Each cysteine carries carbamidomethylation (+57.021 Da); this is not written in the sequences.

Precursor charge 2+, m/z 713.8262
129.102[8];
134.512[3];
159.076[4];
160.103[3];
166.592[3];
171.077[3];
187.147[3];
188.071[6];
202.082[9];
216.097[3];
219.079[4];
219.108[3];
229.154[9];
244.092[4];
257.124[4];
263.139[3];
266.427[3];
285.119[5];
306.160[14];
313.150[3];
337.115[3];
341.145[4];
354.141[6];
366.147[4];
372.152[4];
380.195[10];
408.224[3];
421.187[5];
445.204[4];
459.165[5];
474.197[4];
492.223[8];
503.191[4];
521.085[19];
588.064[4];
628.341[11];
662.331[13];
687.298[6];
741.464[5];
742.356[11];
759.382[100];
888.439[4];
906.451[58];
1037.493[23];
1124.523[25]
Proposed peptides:
  SGGTSMFPGIADRM: near certain, 99%
Formula: C59H95N17O20S2; Monoisotopic mass: 1425.6381 Da; Precursor error: -0.2 ppm; Matched intensity: 70%; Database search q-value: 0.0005; Source protein: Actin (act-5, O45815); Protein positions: 300-313; Observed mass: 1425.638 Da; Peptide ends: one end was not made by the enzyme
Fragment annotation:
y(7)	759.382
y(8)	906.451
y(10)	1124.523
y(9)	1037.493
y(2)	306.160
y(6)	662.331
y(7)-NH3	742.356
y(7)²⁺	380.195
b(3)	202.082
y(4)	492.223
b(4)-H2O	285.119
y(3)	421.187
y(8)-H2O	888.439
b(6)-H2O	503.191
int(SM)	219.079
b(5)-H2O	372.152
int(GT)	159.076
int(SMF)	366.147
int(GGT)	216.097

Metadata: organism=Caenorhabditis elegans. Recorded for this sample: strain: syp-4::ha(ie29); gfp::cosa-1(meIs8); genotype: HA-tagged SYP-4, GFP-tagged COSA-1; material: meiotic nuclei from germline; time: young adult (48 hours after L1); medium: peptone-enriched nematode growth medium with E. coli OP50; treatment: bait: anti-HA antibody (SYP-4::HA); extract: anti-HA immunoprecipitation, in-gel digestion. The protein sample was treated with chymotrypsin for digestion.